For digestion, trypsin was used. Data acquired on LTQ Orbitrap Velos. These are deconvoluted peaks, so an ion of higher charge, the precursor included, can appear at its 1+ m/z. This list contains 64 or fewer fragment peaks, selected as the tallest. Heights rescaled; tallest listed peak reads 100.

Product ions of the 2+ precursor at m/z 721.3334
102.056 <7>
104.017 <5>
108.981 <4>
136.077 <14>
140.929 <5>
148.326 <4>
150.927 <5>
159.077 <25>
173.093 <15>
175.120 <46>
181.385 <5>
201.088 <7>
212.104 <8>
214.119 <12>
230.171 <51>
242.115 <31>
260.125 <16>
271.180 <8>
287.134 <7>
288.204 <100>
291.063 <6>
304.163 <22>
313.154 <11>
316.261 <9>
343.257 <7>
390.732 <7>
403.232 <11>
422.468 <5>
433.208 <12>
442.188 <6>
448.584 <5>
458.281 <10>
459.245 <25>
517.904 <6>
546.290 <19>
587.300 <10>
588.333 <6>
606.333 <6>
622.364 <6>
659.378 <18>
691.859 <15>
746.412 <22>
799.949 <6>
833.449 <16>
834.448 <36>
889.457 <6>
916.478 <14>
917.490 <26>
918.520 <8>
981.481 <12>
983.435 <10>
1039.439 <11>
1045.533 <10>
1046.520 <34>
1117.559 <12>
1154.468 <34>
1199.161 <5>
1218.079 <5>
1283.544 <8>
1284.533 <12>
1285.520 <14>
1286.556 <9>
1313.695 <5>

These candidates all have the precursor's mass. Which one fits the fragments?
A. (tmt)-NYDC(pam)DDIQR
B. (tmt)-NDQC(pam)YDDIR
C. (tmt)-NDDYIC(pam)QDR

The answer is (tmt)-NDQC(pam)YDDIR, option B. Totals of matched b and y ions: 1 for A, 8 for B and 3 for C.

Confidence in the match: near certain
Fragment annotation:
175.120 y1+
288.204 y2+
403.232 y3+
983.435 y7+
459.245 b2+
587.300 b3+
1039.439 b6+
1154.468 b7+
271.180 y2-NH3+
136.077 imm. Y
230.171 cleaved tag